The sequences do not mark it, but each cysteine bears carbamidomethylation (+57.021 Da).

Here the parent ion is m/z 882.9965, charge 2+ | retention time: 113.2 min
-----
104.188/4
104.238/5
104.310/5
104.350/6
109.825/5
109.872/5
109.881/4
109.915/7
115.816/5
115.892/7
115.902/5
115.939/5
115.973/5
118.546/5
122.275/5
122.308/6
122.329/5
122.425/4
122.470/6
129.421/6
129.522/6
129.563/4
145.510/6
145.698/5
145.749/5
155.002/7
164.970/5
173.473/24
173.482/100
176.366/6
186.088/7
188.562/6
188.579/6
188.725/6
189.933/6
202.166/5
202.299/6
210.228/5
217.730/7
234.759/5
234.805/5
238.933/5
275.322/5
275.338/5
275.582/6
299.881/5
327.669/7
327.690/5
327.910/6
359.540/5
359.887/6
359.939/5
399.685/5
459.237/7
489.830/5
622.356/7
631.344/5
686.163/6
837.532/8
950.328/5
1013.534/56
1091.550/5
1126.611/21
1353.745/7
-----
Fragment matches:
y(5)	631.34
y(9)	1013.53
y(10)	1126.61
y(12)	1353.75
b(2)	186.09
b(6)-NH3	622.36
Assignment: QGIINILPAVDELVDR
Probability: 90%
Elemental formula: C78H133N21O25
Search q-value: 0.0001
Protein: Outer membrane protein assembly factor BamA (bamA, Q729H8)
Location: 35-50
Taxon: Nitratidesulfovibrio vulgaris

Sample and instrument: Sample source (organism): Nitratidesulfovibrio vulgaris str. Hildenborough. Sample details: strain: Hildenborough DSM 644; material: whole cell pellet; treatment: no sulfamethoxazole; dose: 0 µM; medium: hydrogen, acetate, sulfate; time: day 31, late stationary phase; extract: tryptic digest of crude extract. Proteins were subjected to digestion with trypsin. The peptide ions were fragmented by HCD; the mass spectrometer was Orbitrap Fusion.